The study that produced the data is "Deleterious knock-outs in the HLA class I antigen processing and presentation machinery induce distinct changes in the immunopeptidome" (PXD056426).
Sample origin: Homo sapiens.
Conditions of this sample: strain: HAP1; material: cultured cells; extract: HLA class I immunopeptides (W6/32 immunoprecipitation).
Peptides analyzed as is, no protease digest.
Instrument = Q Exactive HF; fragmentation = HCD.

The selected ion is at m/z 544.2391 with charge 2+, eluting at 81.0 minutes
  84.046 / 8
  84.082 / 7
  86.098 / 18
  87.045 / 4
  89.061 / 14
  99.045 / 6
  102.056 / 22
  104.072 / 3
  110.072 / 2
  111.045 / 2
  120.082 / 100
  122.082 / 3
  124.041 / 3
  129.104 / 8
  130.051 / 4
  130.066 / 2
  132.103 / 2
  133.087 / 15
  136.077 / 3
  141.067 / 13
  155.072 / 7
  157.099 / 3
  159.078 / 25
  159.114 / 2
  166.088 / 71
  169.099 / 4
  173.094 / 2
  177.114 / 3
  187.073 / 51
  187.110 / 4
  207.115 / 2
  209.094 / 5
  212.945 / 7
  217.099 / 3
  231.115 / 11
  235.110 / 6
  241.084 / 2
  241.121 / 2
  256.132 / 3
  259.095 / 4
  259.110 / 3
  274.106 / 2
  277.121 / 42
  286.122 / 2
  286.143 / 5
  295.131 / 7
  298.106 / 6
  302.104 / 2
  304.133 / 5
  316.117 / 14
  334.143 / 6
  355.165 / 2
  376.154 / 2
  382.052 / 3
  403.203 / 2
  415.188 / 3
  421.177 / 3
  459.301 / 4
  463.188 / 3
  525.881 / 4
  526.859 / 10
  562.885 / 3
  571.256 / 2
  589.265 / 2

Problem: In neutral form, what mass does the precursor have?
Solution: 1086.464 Da, obtained as 2 × (m/z − 1.00728).

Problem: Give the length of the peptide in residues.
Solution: A total of 10 residues.

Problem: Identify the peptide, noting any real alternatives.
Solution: GEFSSVGEEF
Certainty: 99%
Other candidates: nothing close

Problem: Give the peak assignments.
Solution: E-H2O immonium at 84.046 | E immonium at 102.056 | F immonium at 120.082 | int VG-CO at 129.104 | int VG at 157.099 | a2 at 159.078 | int SV-CO at 159.114 | y1 at 166.088 | int SV-H2O at 169.099 | b2 at 187.073 | int SV at 187.110 | int FS-CO at 207.115 | int FS-H2O at 217.099 | int FS at 235.110 | int EE-H2O at 241.084 | int EE at 259.095 | y2-H2O at 277.121 | int VGE at 286.143 | y2 at 295.131 | int GEE-H2O at 298.106 | int GEE at 316.117 | b3 at 334.143 | int VGEE at 415.188 | b4 at 421.177 | y4-H2O at 463.188 | b6-H2O at 589.265

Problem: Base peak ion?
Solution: The peak at m/z 120.082 is the ion F immonium, which here means the immonium ion of phenylalanine.

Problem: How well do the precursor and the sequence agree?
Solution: Referenced to the computed m/z of 544.2326, the error is +12.0 ppm.

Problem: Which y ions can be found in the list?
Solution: y1 and y2.